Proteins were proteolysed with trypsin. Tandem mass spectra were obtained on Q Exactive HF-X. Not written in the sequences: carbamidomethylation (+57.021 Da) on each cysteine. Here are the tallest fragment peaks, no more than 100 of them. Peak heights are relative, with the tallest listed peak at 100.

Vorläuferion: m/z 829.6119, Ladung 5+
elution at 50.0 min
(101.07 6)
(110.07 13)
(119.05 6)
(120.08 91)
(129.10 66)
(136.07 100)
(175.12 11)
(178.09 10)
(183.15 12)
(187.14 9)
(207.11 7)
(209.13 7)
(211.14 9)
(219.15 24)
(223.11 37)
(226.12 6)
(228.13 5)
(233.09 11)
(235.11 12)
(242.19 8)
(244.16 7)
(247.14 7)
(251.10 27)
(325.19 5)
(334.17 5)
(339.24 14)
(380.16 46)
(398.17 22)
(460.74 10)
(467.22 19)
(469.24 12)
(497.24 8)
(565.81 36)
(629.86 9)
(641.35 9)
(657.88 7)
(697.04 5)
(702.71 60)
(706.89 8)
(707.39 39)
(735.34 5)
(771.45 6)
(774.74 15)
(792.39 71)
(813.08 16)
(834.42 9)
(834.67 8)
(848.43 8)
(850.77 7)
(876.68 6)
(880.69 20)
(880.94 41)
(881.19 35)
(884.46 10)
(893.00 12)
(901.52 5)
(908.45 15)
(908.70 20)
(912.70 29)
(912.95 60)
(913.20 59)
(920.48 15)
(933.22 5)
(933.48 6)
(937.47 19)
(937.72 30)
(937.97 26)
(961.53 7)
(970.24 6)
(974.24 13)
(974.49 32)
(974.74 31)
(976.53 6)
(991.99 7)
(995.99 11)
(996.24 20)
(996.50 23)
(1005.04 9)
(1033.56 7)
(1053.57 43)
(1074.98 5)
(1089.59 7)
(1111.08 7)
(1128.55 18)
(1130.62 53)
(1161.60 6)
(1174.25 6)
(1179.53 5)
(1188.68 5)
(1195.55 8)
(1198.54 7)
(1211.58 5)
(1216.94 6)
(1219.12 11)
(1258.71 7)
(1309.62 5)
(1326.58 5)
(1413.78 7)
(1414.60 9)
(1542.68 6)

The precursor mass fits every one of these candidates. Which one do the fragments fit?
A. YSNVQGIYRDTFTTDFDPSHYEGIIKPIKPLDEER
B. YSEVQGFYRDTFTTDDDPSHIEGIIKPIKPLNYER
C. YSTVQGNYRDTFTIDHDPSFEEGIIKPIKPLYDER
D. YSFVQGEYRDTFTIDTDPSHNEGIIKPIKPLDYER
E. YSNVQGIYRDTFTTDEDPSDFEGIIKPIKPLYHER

Final answer: D, YSFVQGEYRDTFTIDTDPSHNEGIIKPIKPLDYER. The number of matched b and y ions is 2 for A, 6 for B, 11 for C, 28 for D and 2 for E.

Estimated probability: 0.99
What each peak is:
y1	175.12
y3	467.22
y6	792.39
y7	920.48
y7^2	460.74
y8	1033.56
y9	1130.62
y9^2	565.81
y10	1258.71
y10^2	629.86
y13^2	771.45
y15^2	893.00
y16^2	961.53
y16^3	641.35
y17^2	1005.04
y18^2	1053.57
y18^3	702.71
y19^2	1111.08
y20^2	1161.60
y20^3	774.74
y21^2	1219.12
y21^3	813.08
y22^3	850.77
y23^3	884.46
y24^3	933.48
b2	251.10
b3	398.17
b4	497.24
b2-H2O	233.09
b3-H2O	380.16
a2	223.11
a4	469.24
internal PI-CO	183.15
internal SF-CO	207.11
internal PI	211.14
internal FV-CO	219.15
internal VQ	228.13
internal SF	235.11
internal IK	242.19
internal FV	247.14
internal SFV	334.17
internal IKP	339.24
imm(Q)	101.07
imm(H)	110.07
imm(F)	120.08
imm(Y)	136.07